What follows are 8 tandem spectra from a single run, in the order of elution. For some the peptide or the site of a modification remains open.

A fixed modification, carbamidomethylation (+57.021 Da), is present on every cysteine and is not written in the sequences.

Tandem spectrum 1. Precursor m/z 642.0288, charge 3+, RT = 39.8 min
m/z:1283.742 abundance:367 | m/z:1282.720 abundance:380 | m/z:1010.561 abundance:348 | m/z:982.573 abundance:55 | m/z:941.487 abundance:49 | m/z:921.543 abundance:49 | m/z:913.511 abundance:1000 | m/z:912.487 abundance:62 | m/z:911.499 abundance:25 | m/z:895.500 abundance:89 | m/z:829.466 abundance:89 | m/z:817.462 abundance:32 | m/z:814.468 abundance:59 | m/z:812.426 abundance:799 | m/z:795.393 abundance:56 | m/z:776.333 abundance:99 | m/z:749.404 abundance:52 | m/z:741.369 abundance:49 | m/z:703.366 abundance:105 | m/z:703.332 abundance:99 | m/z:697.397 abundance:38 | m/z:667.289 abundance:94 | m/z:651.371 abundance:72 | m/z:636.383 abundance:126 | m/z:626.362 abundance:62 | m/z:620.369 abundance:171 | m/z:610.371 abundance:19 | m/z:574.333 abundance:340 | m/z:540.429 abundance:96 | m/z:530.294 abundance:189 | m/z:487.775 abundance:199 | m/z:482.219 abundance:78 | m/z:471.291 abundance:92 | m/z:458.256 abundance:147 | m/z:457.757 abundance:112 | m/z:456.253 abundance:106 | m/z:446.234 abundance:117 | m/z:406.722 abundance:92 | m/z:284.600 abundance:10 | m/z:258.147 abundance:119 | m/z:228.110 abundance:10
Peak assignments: {"y(4)": 446.234, "y(5) +K": 574.333, "y(6) +E": 703.366, "y(8) +PL": 913.511, "b(4)": 456.253, "b(6) +VA": 626.362, "b(7) +A": 697.397, "b(8) +D": 812.426, "b(8)^2+": 406.722, "b(9) +V": 911.499, "b(10) +V": 1010.561, "y(8)-H2O": 895.500, "b(8)-NH3": 795.393, "a(10)": 982.573, "internal EK": 258.147}
Top hit: IRGEVAADVVPLEKDVGR picked at isotope +1 - 0.99
Monoisotopic mass: 1922.0585 Da
Share of listed intensity explained: 54%

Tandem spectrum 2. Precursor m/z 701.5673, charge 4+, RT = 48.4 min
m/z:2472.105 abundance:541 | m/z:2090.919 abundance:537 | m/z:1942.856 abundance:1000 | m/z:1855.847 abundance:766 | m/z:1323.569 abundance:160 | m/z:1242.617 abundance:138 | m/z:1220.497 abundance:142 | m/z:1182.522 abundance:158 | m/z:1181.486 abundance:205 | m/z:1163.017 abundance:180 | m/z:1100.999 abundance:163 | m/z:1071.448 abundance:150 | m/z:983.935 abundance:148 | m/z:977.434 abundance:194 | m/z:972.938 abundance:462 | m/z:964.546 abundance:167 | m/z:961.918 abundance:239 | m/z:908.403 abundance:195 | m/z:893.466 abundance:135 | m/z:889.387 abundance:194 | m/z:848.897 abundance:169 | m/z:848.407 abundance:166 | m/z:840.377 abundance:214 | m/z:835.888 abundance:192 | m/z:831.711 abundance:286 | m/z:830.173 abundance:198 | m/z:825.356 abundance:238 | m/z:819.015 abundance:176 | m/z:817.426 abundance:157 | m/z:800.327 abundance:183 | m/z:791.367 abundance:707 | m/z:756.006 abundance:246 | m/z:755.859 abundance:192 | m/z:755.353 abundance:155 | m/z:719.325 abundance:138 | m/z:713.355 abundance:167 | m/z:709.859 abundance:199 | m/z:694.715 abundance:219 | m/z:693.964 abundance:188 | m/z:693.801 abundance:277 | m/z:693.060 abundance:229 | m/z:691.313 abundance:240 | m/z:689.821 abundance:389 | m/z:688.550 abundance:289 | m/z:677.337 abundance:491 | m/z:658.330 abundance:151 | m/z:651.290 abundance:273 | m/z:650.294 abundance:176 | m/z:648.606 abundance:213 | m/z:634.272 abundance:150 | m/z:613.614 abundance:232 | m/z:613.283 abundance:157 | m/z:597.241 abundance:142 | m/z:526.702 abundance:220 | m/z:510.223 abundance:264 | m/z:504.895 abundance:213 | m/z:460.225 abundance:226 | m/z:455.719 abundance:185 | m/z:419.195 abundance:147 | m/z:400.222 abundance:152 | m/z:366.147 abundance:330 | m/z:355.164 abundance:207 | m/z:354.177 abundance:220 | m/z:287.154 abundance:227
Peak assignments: {"y(5)": 677.337, "y(6) +N": 791.367, "y(11)^2+": 689.821, "y(11)^3+": 460.225, "y(12)^2+ +M": 755.353, "y(14)^2+ +SV": 848.407, "y(15) +C": 1855.847, "y(16) +S": 1942.856, "b(6)": 713.355, "y(7)-H2O^2+": 455.719, "b(5)-NH3": 597.241, "a(2)": 287.154, "y(12)^2+ isotope": 755.859}
Top hit: WQQGNVFSCSVMHEALHNHYTQ[+0.9840]K picked at isotope +1 - 0.25; alternatively WQQGN[+0.9840]VFSCSVMHEALHNHYTQ[+0.9840]K - 0.05

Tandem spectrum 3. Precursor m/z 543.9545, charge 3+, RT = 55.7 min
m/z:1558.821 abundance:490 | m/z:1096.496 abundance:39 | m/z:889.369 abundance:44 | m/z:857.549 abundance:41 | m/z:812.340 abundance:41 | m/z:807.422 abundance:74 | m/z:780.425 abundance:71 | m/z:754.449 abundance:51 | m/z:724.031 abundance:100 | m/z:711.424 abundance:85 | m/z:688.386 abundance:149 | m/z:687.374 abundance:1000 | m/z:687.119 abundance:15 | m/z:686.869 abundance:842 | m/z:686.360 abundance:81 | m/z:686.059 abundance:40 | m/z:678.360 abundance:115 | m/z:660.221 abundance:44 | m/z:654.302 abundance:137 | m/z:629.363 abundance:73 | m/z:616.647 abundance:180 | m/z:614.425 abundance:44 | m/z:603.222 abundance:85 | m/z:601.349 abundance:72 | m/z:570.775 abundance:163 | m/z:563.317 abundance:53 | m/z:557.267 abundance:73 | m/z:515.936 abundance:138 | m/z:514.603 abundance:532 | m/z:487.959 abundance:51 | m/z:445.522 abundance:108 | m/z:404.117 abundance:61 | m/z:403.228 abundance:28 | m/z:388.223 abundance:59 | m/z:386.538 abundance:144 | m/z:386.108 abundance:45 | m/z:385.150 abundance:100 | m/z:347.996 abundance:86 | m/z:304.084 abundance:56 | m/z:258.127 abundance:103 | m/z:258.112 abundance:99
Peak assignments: {"y(6)": 614.425, "y(8) +KD": 857.549, "y(12)^2+": 629.363, "y(13)^2+ +N[+0.9840]": 686.869, "y(14) +W": 1558.821, "b(2) +AW": 258.127, "b(6)": 660.221, "y(13)-NH3^2+": 678.360, "internal DAA": 258.112, "y(13)^2+ isotope": 687.374}
Top hit: AWN[+0.9840]GDDIKDAAVLIK - 0.80

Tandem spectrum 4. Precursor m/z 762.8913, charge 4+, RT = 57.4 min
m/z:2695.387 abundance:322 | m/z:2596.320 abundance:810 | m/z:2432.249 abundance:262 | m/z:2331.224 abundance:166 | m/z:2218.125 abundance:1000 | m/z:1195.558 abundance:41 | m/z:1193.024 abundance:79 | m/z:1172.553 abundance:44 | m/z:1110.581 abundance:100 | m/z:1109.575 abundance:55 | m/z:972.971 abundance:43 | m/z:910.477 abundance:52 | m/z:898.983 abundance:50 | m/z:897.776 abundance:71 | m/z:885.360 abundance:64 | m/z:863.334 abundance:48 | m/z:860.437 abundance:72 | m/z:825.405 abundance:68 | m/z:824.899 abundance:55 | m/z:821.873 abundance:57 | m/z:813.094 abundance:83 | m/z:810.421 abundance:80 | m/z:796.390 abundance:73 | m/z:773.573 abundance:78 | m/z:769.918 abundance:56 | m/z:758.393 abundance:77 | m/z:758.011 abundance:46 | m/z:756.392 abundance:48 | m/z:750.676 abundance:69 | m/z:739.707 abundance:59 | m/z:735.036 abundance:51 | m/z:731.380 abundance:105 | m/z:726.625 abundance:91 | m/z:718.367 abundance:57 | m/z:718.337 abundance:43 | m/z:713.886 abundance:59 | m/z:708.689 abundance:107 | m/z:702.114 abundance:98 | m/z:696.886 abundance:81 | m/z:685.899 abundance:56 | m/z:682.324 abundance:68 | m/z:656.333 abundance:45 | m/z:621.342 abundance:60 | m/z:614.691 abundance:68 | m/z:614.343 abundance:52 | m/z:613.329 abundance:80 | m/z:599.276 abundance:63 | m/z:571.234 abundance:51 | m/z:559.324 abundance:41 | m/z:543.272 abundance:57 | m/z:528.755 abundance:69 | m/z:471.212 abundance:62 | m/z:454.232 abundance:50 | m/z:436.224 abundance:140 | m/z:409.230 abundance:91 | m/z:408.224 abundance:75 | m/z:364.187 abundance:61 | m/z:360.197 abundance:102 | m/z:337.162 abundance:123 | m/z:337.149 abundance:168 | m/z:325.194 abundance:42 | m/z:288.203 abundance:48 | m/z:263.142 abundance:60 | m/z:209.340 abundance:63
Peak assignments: {"y(19)": 2218.125, "y(19)^2+": 1109.575, "y(20) +L": 2331.224, "y(21) +T": 2432.249, "b(4)": 454.232, "b(6) +YT": 718.337, "b(21)^3+": 810.421, "b(3)-H2O": 337.149, "b(4)-H2O": 436.224, "b(5)-H2O": 599.276, "b(8)-H2O": 910.477, "precursor-H2O^4+": 758.393, "internal VYT": 364.187}
Top hit: EPQVYTLPPSREEMTKN[+0.9840]QVSLTCLVK - 0.35; alternatively EPQVYTLPPSREEMTKNQ[+0.9840]VSLTCLVK - 0.15
The doubt is over which residue is modified.

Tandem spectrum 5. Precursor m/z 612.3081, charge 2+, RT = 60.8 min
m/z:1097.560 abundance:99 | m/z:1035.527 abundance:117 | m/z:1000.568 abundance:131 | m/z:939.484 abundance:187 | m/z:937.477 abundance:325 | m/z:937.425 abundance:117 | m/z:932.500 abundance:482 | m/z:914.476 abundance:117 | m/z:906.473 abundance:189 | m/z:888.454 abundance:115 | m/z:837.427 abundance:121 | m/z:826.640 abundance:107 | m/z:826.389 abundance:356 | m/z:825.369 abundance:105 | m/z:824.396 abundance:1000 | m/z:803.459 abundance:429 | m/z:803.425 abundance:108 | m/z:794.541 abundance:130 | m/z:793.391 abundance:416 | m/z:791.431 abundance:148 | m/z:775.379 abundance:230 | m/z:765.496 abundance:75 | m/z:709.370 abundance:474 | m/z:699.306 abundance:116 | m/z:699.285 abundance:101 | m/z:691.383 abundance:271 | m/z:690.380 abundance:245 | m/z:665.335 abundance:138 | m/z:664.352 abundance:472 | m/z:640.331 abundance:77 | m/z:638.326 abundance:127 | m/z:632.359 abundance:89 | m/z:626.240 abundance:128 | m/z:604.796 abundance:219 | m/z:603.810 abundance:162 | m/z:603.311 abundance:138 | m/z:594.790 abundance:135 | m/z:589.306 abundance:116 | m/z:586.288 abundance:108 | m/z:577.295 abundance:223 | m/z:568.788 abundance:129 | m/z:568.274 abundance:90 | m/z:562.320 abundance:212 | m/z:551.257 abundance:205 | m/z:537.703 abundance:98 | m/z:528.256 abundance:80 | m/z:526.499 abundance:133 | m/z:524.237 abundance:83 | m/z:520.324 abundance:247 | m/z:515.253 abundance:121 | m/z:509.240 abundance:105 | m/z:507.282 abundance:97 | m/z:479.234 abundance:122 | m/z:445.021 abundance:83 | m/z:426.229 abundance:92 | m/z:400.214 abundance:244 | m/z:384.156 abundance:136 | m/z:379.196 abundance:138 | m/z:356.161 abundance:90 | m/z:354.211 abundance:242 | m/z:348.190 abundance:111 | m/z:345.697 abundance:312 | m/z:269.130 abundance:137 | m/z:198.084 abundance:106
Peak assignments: {"y(6)": 638.326, "y(7) +A": 709.370, "y(8) +N[+0.9840]": 824.396, "y(9) +L": 937.477, "b(5)": 400.214, "b(6) +N[+0.9840]": 515.253, "b(7) +A": 586.288, "y(3)-NH3": 348.190, "b(3)-H2O": 198.084, "b(7)-H2O": 568.274, "b(8)-H2O": 699.306, "precursor-H2O^2+": 603.311, "precursor-H2O^2+ isotope": 603.810}
Top hit: AGSALN[+0.9840]AMAAAFK - 0.75

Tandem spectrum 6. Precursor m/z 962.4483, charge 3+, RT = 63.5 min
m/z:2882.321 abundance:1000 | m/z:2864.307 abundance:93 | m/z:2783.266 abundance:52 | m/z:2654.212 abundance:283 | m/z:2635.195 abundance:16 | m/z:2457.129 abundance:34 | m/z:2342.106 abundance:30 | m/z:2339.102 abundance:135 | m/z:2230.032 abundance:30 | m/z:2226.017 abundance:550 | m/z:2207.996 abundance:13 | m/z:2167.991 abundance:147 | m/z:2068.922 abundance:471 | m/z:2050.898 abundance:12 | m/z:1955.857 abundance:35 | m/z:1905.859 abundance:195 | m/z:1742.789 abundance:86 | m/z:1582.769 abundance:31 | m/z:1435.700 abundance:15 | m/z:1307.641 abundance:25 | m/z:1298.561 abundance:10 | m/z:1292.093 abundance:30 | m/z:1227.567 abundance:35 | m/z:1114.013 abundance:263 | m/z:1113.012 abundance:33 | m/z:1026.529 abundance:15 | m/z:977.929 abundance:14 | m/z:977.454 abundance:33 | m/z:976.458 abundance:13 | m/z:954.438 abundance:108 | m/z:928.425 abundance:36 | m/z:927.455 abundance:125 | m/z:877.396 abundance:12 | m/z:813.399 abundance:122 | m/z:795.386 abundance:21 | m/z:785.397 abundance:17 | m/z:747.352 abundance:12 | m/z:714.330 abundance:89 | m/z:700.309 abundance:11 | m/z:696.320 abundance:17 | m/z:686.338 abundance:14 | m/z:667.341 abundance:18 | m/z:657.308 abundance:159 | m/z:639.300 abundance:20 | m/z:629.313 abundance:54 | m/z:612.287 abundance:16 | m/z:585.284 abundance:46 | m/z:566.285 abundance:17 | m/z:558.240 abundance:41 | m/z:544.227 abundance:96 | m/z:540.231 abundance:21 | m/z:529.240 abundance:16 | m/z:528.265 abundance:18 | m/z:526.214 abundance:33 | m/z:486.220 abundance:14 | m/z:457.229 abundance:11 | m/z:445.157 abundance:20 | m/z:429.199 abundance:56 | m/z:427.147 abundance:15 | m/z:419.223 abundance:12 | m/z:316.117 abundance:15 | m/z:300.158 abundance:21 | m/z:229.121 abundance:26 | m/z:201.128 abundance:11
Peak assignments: {"y(9)^2+": 585.284, "y(11)^2+ +DD": 700.309, "y(14) +TLE": 1742.789, "y(15)^2+ +I": 928.425}
Top hit: VFDQYLN[+0.9840]FITLEDDM[+15.9949]FVLCNQNK picked at isotope +2 - 0.15; alternatively EERAAAAAASHNACAALM[+15.9949]EEHGERGTR picked at isotope +3 - 0.15; alternatively VFDQYLNFITLEDDM[+15.9949]FVLCNQNK picked at isotope +3 - 0.05

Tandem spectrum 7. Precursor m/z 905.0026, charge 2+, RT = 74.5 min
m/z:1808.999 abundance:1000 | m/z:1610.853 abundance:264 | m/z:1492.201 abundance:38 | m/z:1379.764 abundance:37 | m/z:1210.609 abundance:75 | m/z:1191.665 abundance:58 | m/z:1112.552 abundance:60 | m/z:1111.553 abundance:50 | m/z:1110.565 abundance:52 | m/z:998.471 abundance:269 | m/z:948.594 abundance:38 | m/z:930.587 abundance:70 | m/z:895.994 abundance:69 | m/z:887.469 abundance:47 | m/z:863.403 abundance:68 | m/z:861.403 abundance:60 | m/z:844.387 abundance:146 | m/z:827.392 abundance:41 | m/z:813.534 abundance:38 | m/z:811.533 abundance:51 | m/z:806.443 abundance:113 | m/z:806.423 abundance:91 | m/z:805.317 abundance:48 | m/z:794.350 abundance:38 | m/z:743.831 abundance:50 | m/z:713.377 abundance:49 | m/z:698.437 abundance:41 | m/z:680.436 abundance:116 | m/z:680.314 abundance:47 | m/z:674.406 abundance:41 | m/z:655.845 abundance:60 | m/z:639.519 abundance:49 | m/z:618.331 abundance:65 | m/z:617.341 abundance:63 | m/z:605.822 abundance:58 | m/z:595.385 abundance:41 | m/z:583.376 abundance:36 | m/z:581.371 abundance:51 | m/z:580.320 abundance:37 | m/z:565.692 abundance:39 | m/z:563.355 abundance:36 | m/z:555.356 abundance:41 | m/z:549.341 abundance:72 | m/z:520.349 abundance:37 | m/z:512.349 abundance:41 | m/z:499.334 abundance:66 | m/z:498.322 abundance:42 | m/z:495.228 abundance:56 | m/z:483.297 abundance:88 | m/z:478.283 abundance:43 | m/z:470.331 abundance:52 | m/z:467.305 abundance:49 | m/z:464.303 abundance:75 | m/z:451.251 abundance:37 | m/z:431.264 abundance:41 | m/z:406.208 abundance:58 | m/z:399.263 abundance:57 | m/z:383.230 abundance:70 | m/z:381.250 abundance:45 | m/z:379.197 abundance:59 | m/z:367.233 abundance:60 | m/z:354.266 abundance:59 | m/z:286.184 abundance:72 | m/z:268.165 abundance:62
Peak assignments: {"y(5)": 618.331, "y(7) +QD": 861.403, "y(8) +H": 998.471, "y(9) +L": 1111.553, "y(10) +V": 1210.609, "y(10)^2+": 605.822, "y(14)": 1610.853, "b(5)": 498.322, "b(7) +TV": 698.437, "b(8) +L": 811.533, "b(9) +H": 948.594, "b(11) +QD": 1191.665, "y(7)-NH3": 844.387, "b(3)-H2O": 268.165, "b(4)-H2O": 367.233, "b(6)-H2O": 581.371, "b(7)-H2O": 680.436, "b(9)-H2O": 930.587, "a(5)": 470.331, "precursor-H2O^2+": 895.994, "precursor": 1808.999, "internal VSVL": 399.263, "y(9) isotope": 1112.552}
Top hit: VVSVLTVLHQDWLN[+0.9840]GK - 0.85
Monoisotopic mass: 1807.9832 Da
Share of listed intensity explained: 56%

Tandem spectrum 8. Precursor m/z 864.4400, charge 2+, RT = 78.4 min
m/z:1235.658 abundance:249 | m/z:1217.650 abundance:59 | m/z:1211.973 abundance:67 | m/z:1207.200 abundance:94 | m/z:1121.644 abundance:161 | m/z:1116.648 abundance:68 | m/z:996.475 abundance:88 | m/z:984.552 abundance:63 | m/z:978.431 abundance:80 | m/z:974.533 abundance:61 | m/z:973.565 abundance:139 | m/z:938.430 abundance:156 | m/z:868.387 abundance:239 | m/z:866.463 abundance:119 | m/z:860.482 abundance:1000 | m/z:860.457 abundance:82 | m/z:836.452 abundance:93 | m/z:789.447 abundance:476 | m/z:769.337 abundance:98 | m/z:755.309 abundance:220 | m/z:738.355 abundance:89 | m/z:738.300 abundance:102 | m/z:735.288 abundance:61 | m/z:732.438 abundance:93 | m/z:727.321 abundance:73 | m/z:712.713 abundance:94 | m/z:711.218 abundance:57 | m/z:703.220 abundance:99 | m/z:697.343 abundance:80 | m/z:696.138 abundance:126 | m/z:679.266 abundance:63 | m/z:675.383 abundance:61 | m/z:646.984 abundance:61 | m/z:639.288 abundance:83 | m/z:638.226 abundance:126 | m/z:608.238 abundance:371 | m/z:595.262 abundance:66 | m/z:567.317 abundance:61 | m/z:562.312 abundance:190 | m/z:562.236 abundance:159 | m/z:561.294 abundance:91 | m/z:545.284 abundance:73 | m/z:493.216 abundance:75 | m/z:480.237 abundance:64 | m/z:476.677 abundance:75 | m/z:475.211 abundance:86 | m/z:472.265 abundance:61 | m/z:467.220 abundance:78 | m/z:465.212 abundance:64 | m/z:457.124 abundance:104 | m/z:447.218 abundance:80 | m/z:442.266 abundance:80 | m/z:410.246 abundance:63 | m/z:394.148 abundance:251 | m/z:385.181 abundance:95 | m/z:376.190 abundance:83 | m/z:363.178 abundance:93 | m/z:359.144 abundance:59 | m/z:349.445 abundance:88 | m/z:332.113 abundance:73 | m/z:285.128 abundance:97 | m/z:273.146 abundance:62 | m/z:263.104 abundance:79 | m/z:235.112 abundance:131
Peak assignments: {"y(6)": 562.312, "y(8) +GL": 732.438, "y(9) +G": 789.447, "y(10) +A": 860.482, "y(11) +L": 973.565, "y(13) +DF": 1235.658, "b(2) +N[+0.9840]F": 263.104, "b(3) +M": 394.148, "b(4) +V": 493.216, "b(5) +D": 608.238, "b(6) +F": 755.309, "b(7) +L": 868.387, "y(6)-NH3": 545.284, "y(13)-H2O": 1217.650, "b(9)-H2O": 978.431, "a(2)": 235.112}
Top hit: N[+0.9840]FMVDFLAGGLSAAVSK - 0.98
Monoisotopic mass: 1726.8600 Da
Share of listed intensity explained: 48%

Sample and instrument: Cleavage enzyme: trypsin. The instrument in this experiment was Q Exactive.